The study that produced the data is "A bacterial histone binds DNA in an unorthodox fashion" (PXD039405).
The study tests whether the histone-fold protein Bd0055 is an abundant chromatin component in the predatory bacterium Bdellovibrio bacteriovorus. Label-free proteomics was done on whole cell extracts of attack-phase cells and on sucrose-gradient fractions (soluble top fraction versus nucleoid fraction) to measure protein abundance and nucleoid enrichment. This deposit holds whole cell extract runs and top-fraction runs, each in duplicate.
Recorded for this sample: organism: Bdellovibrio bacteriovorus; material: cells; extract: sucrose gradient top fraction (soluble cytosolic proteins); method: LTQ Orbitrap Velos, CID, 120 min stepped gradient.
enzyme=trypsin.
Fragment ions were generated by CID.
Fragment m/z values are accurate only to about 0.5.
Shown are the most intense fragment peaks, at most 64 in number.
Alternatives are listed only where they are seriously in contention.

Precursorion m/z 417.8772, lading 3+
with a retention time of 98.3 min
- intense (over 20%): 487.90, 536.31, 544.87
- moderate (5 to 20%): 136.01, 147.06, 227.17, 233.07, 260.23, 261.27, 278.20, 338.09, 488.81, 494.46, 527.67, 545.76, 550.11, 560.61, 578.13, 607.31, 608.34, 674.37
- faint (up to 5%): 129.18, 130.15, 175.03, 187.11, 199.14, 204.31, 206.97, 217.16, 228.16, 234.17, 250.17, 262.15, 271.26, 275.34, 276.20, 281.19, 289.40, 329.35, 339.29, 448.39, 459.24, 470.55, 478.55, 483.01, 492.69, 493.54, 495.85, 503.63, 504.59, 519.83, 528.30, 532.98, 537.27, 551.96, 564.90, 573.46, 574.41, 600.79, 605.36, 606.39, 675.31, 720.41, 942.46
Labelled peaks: 147.06 y1, 260.23 y2, 674.37 y5, 487.90 y7^2+, 544.87 y8^2+, 278.20 b2, 578.13 b4, 250.17 a2, 136.01 imm Y, 675.31 y5 isotope
Match: YNYHWDLLK (confidence 0.99)
PTMs: none | Molecular formula: C61H82N14O15 | Calculated mass: 1250.6084 Da | Precursor error: +1.1 ppm | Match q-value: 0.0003 | Source protein: Solute-binding protein family 3/N-terminal domain-containing protein (Bd1343, Q6MNB6) | Position in protein: 16-24 | Taxon: Bdellovibrio bacteriovorus | Observed mass: 1250.610 Da | Order not shown by the fragments: Y3-H4, W5-L7